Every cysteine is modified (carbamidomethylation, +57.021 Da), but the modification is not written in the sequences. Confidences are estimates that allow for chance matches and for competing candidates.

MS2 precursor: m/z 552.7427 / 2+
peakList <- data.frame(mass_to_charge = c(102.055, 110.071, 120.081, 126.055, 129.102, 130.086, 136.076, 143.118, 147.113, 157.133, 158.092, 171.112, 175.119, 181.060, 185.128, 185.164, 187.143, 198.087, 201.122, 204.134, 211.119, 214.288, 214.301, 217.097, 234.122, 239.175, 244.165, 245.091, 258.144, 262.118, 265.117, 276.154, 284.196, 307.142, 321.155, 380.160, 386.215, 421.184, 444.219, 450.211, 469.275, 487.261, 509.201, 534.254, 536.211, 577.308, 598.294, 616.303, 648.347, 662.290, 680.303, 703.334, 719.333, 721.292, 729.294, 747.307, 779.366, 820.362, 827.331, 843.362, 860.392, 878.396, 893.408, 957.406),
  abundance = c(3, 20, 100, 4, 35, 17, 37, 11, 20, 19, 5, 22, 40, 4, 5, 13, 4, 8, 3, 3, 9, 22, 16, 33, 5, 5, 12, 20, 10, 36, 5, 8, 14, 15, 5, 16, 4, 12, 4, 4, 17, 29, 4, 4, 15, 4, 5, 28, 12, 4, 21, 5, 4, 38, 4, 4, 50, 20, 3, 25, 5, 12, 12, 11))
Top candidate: FNYETM[Oxidation]QR
Confidence: 0.99
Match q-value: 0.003
Observed mass: 1103.471 Da
Order taken from the database: E4-T5, M6-Q7
Peak labels: 175.119 is y(1); 450.211 is y(3); 680.303 is y(5); 843.362 is y(6); 957.406 is y(7); 262.118 is b(2); 158.092 is y(1)-NH3; 386.215 is y(3)-CH4SO; 487.261 is y(4)-CH4SO; 616.303 is y(5)-CH4SO; 662.290 is y(5)-H2O; 779.366 is y(6)-CH4SO; 893.408 is y(7)-CH4SO; 245.091 is b(2)-NH3; 536.211 is b(4)-H2O; 234.122 is a(2); 102.055 is Imm-E; 120.081 is Imm-F; 136.076 is Imm-Y

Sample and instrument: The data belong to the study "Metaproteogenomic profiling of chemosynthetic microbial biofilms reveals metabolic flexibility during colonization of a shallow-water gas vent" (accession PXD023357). Sample details: organism: microbial mat metagenome (Epsilon- and Gammaproteobacteria); material: filamentous microbial biofilm; setting: shallow-water marine gas vent, about 3 m depth; extract: total protein, Laemmli buffer and urea, in-gel trypsin digest; method: label-free nanoLC-MS/MS, C18, Q Exactive HF, data-dependent acquisition. Proteins were digested with trypsin.